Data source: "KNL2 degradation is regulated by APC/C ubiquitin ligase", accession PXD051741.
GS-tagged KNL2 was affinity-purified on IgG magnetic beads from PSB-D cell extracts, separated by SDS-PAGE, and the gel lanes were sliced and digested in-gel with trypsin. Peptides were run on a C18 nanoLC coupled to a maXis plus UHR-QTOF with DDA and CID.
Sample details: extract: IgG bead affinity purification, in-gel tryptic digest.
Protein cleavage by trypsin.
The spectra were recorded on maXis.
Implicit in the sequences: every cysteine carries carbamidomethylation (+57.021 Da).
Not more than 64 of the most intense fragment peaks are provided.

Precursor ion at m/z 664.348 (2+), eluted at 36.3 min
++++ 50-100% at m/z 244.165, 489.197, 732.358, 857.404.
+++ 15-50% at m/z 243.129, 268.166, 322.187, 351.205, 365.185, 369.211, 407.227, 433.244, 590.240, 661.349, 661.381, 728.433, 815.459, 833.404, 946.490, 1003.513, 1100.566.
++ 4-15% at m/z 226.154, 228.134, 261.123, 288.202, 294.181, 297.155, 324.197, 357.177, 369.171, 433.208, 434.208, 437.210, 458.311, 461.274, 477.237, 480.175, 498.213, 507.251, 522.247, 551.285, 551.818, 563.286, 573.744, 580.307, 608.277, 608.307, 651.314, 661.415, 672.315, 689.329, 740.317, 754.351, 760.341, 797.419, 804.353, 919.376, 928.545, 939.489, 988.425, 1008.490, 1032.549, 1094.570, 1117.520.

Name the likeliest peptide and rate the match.
LNPGITPEFDPK
Est. probability: 0.99

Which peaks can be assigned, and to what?
| m/z | ion |
|---|---|
| 226.154 | y2-H2O |
| 228.134 | b2 |
| 244.165 | y2 |
| 268.166 | internal PGI |
| 365.185 | b4-NH3 |
| 489.197 | internal PEFD |
| 732.358 | y6 |
| 833.404 | y7 |
| 946.490 | y8 |
| 1003.513 | y9 |
| 1100.566 | y10 |

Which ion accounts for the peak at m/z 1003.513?
What appears at m/z 1003.513 is y9, namely the last 9 residues (GITPEFDPK), charge 1+.